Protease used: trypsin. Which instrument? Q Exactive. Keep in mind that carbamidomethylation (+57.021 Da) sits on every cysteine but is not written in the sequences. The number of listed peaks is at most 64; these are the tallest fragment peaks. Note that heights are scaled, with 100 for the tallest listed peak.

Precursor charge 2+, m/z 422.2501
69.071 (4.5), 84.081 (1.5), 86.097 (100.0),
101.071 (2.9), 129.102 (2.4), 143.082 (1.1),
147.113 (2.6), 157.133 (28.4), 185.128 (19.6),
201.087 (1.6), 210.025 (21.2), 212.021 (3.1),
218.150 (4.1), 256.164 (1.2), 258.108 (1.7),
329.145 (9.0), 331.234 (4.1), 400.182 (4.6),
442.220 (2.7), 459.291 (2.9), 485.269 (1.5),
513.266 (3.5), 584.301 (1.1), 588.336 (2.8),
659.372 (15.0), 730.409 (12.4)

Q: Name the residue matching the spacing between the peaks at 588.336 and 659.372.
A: The step is 71.036; alanine (A) has residue mass 71.037 and matches it.

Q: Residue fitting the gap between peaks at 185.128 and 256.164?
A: The separation is 71.036, consistent with alanine (A) at residue mass 71.037.

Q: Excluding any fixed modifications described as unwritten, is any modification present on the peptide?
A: None to report.

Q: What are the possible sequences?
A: IAAEQIAK
Confidence: 99%
Runners-up: none

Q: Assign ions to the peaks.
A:
mz,ion
147.113,y(1)
218.150,y(2)
331.234,y(3)
459.291,y(4)
588.336,y(5)
659.372,y(6)
730.409,y(7)
185.128,b(2)
256.164,b(3)
513.266,b(5)
129.102,y(1)-H2O
157.133,a(2)
485.269,a(5)
143.082,internal AA
201.087,internal AE
258.108,internal EQ
329.145,internal AEQ
400.182,internal AAEQ
84.081,immonium K-NH3
86.097,immonium L/I
101.071,immonium Q

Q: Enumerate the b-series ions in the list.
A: b2, b3 and b5.

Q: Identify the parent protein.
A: Carbamate kinase (arcC, P13982), residues 30 to 37.